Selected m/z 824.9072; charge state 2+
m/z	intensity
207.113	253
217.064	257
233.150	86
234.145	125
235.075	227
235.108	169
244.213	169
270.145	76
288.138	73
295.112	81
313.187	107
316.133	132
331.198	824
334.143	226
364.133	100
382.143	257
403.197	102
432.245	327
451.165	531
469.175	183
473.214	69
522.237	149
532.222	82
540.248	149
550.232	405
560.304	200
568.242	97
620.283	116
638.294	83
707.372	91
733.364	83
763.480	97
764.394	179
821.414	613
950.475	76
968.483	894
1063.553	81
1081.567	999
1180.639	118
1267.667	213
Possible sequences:
* SFM(+15.99)SVIFGGFGATPSK	almost certain, 99%
Molecular formula: C76H113N17O22S; Intensity explained: 88%; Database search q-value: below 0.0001; Precursor neutral mass: 1647.800 Da; Order not shown by the fragments: S1-F2, G11-A12, S15-K16
Matched peaks: a_2 = 207.113, int. M(+15.99)S-H2O = 217.064, y_2 = 234.145, int. M(+15.99)S = 235.075, b_2 = 235.108, int. ATP = 270.145, int. FM(+15.99) = 295.112, y_3-H2O = 313.187, int. M(+15.99)SV-H2O = 316.133, y_3 = 331.198, int. M(+15.99)SV = 334.143, b_3-H2O = 364.133, b_3 = 382.143, y_4 = 432.245, b_4-H2O = 451.165, b_4 = 469.175, a_5 = 540.248, b_5-H2O = 550.232, y_6 = 560.304, b_5 = 568.242, y_7 = 707.372, y_8 = 764.394, y_9 = 821.414, y_10-H2O = 950.475, y_10 = 968.483, y_11-H2O = 1063.553, y_11 = 1081.567, y_12 = 1180.639, y_13 = 1267.667

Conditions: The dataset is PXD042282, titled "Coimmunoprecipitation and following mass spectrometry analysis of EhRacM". The sample is from Entamoeba histolytica HM-1:IMSS. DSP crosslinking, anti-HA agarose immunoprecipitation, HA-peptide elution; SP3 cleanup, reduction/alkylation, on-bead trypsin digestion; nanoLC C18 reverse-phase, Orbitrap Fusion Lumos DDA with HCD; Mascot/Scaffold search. Enzyme: trypsin. The mass spectrometer used for acquisition was Orbitrap Fusion Lumos.